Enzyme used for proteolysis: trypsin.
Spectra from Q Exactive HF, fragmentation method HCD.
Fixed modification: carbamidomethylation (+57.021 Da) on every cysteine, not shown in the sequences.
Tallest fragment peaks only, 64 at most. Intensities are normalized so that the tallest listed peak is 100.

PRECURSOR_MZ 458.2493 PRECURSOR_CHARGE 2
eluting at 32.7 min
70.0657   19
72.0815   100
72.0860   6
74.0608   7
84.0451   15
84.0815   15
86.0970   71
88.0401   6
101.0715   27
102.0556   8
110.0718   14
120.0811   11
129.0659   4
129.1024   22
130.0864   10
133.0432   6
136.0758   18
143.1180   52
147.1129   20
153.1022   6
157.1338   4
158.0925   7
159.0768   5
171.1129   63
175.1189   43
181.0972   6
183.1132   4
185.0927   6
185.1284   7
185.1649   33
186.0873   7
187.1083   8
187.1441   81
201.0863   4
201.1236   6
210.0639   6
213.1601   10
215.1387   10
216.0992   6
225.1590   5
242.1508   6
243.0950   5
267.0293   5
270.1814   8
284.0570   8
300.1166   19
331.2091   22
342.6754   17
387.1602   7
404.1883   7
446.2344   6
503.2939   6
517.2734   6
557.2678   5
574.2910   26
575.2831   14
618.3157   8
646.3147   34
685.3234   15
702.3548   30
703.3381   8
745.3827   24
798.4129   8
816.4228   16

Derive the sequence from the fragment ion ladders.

The neutral mass is 914.484 Da for the 2+ precursor at m/z 458.2493.

The y-ion series, read from the C-terminus, with a start of 19.018 (water plus a proton):
y1 175.1189: +156.1011 = R
y? 331.2091: +156.0902 = a gap (could be R, or G + V, in either order)
y? 446.2344: +115.0253 = D
y? 575.2831: +129.0487 = E
y? 646.3147: +71.0316 = A
y? 745.3827: +99.0680 = V
y? 816.4228: +71.0401 = A
Last y ion to MH+: 99.07 = V

The b series is read from the N-terminus and starts from a proton (1.007):
b2 171.1129: +170.1056 = a gap (could be A + V, or G + L/I, in either order)
b3 270.1814: +99.0685 = V

Combined: VAVAED<gap 156.0902>R. These steps give only the mass of each gap.

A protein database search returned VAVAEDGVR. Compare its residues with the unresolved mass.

GV accounts for the 156.0902 gap (calc. 156.090).
Whole peptide: calculated 914.482 Da, measured 914.484.

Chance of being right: 0.99
What each peak is: y1 at 175.12 | y3 at 331.21 | y4 at 446.23 | y5 at 575.28 | y6 at 646.31 | y7 at 745.38 | y8 at 816.42 | b2 at 171.11 | b3 at 270.18 | y1-NH3 at 158.09 | y5-H2O at 557.27 | y8-H2O at 798.41 | b2-H2O at 153.10 | a2 at 143.12 | int(AVA) at 242.15 | V immonium at 72.08 | E-H2O immonium at 84.05 | D immonium at 88.04 | E immonium at 102.06